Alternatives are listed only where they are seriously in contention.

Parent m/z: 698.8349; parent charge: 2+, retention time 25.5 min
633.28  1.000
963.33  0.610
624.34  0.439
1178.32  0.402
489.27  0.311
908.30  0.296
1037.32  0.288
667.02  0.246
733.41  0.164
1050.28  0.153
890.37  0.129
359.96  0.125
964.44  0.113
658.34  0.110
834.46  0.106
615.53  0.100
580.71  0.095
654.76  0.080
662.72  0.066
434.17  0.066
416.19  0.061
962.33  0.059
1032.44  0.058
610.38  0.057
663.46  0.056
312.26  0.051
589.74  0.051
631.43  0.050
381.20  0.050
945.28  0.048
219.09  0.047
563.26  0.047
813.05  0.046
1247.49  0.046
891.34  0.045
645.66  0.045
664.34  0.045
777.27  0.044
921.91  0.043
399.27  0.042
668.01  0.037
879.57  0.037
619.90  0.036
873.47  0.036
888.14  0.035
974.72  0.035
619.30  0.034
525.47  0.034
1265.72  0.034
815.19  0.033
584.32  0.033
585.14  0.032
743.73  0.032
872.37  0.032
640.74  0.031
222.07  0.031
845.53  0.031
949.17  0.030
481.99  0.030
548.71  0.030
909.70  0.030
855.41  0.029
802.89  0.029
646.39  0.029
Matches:
  YPVEPFTESQSL (0.99)
Modified residues: none; Elemental formula: C64H93N13O22; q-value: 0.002; Measured neutral mass: 1395.655 Da; Termini: one end was not made by the enzyme; Residues the ladder does not order: Y1-V3, P5-F6, S11-L12
Labelled peaks: y2 219.09; b3 359.96; y4-H2O 416.19; y4 434.17; b4 489.27; y5 563.26; b6 733.41; b7 834.46; y8-H2O 890.37; y8 908.30; b8-H2O 945.28; b8 963.33; b8 isotope 964.44; b9-H2O 1032.44; y9 1037.32; b9 1050.28; b10 1178.32; b11-H2O 1247.49

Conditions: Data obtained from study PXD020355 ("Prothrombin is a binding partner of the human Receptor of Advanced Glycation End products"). Source species: Homo sapiens. The sample: material: plasma; extract: pull-down eluate, SDS-PAGE gel band, trypsin and chymotrypsin in-gel digest; fraction: gel spot 28. Proteins were proteolysed with chymotrypsin. Which instrument and fragmentation? LTQ Orbitrap and CID. The fragment scans are low resolution (about ±0.5 m/z).